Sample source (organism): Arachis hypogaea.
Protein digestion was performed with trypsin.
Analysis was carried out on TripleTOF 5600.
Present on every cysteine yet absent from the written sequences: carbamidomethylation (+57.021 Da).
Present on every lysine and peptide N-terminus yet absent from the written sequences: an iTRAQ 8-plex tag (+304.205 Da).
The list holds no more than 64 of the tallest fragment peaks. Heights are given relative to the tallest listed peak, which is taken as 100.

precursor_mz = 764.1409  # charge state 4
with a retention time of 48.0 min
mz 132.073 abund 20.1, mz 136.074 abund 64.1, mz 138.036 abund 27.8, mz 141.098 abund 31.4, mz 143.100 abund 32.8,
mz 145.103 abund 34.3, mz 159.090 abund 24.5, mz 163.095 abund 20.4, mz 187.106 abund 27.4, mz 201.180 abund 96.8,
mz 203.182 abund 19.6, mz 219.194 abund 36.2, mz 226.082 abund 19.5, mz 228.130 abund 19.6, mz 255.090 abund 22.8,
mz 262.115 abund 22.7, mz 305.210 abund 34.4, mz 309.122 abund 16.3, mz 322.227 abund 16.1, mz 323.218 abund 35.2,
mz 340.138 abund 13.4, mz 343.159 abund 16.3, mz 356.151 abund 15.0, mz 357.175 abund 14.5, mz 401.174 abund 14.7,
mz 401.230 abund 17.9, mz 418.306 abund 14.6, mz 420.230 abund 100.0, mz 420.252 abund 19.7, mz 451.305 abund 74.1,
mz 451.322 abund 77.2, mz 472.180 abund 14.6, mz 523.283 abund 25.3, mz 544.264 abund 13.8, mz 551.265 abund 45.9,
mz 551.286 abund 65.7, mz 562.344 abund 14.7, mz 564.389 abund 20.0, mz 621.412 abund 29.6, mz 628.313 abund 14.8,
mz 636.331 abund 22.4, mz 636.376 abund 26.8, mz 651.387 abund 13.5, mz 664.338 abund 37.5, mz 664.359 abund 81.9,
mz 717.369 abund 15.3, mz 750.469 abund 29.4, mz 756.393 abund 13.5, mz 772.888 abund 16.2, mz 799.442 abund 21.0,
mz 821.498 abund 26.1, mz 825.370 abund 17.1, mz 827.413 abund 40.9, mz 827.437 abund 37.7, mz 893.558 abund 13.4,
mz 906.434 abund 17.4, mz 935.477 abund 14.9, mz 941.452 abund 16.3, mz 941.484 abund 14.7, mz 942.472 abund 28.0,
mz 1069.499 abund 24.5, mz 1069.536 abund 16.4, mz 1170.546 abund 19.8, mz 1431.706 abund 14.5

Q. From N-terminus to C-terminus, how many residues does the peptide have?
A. Number of residues: 21.

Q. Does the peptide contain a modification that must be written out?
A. No, there is none to report.

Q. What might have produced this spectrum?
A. DMLYNQTFNLDQVQFAAEGIK 99%

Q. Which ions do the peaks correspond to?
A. Y immonium at 136.074 | y1 at 451.322 | a2 at 523.283 | b2 at 551.286 | y3 at 621.412 | a3 at 636.376 | b3 at 664.359 | y4 at 750.469 | a4 at 799.442 | y5 at 821.498 | b4 at 827.437 | b5 at 941.484 | b6 at 1069.536 | b9 at 1431.706

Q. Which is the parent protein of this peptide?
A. Charged multivesicular body protein (Ahy_A09g042820, A0A445BGU2), residues 80 to 100; it is shared, with other genes numbering 2.